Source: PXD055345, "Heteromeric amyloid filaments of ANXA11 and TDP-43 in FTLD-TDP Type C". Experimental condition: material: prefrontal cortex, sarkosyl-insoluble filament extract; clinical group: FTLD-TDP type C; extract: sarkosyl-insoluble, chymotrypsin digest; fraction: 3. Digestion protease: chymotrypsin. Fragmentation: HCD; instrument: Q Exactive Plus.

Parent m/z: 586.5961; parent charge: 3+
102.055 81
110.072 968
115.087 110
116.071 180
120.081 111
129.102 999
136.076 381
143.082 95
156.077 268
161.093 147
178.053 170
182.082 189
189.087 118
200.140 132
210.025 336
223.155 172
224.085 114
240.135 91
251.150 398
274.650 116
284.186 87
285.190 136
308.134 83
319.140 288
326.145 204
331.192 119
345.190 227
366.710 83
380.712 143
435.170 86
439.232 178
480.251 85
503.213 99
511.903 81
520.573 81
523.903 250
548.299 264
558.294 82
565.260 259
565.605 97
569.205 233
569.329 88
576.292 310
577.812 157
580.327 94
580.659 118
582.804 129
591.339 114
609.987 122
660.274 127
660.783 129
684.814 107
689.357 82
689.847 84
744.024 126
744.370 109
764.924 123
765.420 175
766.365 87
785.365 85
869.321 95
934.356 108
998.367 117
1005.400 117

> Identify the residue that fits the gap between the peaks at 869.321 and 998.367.
Gap 129.046: glutamate (E), residue mass 129.043.

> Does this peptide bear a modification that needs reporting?
Yes, the peptide has carbamidomethylation on C10 and oxidation on M11.

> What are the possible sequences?
STHLHLAEDC(+57.02)M(+15.99)KHY
ID confidence: almost certain, 99%

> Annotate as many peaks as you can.
E immonium 102.055; H immonium 110.072; Y immonium 136.076; a2 161.093; y1 182.082; b2 189.087; b3-H2O 308.134; y2 319.140; b3 326.145; b6++ 345.190; b7++ 380.712; y6++ 435.170; b4 439.232; y12+++ 523.903; precursor-CH4SO+++ 565.260; b5 576.292; y10++ 660.274; y12++ 785.365; y6 869.321; y7 998.367